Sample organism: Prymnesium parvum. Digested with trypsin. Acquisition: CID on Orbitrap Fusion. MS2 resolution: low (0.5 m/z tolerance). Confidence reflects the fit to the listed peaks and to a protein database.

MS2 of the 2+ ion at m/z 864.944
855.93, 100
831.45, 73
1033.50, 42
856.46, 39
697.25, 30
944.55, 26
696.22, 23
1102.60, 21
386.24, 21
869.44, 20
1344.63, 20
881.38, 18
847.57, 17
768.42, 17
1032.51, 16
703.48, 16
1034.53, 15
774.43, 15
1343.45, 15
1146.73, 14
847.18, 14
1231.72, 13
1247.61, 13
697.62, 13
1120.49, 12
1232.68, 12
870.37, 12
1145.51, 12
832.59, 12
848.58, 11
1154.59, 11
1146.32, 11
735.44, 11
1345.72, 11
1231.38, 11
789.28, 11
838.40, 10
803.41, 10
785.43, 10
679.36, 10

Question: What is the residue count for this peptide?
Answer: Length: 17 residues.

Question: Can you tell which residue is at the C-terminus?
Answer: Arginine [R].

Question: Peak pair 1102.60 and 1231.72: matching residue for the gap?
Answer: The peaks are 129.12 apart, matching glutamate (E) with residue mass 129.04.

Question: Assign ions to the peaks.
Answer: 703.48 (y_6+); 774.43 (y_7+ +A); 831.45 (y_8+ +G); 944.55 (y_9+ +L); 1102.60 (y_11+ +SA); 1231.72 (y_12+ +E); 1344.63 (y_13+ +I); 785.43 (b_8+); 1154.59 (b_12+); 697.25 (b_7-NH3+); 768.42 (b_8-NH3+); 881.38 (b_9-NH3+); 855.93 (precursor-H2O++); 832.59 (y_8+ iso1); 1232.68 (y_12+ iso1); 1345.72 (y_13+ iso1)

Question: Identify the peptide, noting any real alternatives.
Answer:
* ANAQIESALGAQSAELR (confidence 0.99)

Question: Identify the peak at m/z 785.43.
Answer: You are looking at b_8+ at m/z 785.43, which corresponds to the first 8 residues (ANAQIESA), charge 1+.

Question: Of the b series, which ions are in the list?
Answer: b8 and b12.

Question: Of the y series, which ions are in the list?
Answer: y6, y7, y8, y9, y11, y12 and y13.